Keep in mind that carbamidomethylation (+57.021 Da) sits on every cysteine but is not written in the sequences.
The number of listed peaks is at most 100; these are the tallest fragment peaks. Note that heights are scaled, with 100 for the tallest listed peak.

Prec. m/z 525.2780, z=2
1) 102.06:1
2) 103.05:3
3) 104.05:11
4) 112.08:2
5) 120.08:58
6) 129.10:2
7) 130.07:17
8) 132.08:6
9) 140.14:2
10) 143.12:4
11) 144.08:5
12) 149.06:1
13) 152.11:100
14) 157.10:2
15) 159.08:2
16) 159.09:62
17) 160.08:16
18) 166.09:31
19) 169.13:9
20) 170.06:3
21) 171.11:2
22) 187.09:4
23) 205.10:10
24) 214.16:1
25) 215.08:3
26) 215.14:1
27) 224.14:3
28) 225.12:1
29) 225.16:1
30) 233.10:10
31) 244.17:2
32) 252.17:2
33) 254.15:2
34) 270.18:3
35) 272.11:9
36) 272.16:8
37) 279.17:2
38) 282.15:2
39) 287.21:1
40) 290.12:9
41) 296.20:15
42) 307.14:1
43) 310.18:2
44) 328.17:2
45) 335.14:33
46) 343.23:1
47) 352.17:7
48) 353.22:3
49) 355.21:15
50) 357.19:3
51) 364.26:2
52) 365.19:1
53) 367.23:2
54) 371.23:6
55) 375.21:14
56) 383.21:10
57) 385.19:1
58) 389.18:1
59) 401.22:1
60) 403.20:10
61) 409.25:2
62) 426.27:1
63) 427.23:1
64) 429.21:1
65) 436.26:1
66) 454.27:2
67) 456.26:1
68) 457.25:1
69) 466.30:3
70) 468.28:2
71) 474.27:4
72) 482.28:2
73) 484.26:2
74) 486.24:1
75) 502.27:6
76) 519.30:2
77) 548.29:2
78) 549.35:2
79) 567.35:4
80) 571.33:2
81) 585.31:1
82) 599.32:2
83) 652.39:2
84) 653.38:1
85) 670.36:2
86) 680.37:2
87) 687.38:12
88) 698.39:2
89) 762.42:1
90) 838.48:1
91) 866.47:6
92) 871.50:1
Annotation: 166.09 -> y1, 352.17 -> y2, 548.29 -> y3, 233.10 -> b2, 290.12 -> b3, 403.20 -> b4, 502.27 -> b5, 698.39 -> b6, 215.08 -> b2-18, 272.11 -> b3-18, 385.19 -> b4-18, 484.26 -> b5-18, 205.10 -> a2, 375.21 -> a4, 474.27 -> a5, 254.15 -> int(TGI-18), 270.18 -> int(GIV), 272.16 -> int(TGI), 371.23 -> int(TGIV), 466.30 -> int(GIVK[Crotonyl]), 482.28 -> int(VK[Crotonyl]W), 104.05 -> imm(M), 120.08 -> imm(F), 159.09 -> imm(W)
Top candidate: MTGIVK[Crotonyl]WF [65%]; alternatively MTGLVK[Crotonyl]WF [25%]
Leucine and isoleucine cannot be told apart here.
Observed mass: 1048.541 Da

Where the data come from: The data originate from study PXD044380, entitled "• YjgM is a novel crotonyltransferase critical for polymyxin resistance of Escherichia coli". The sample derives from Escherichia coli. Protein cleavage by trypsin. Instrument: Q Exactive (fragmentation by HCD).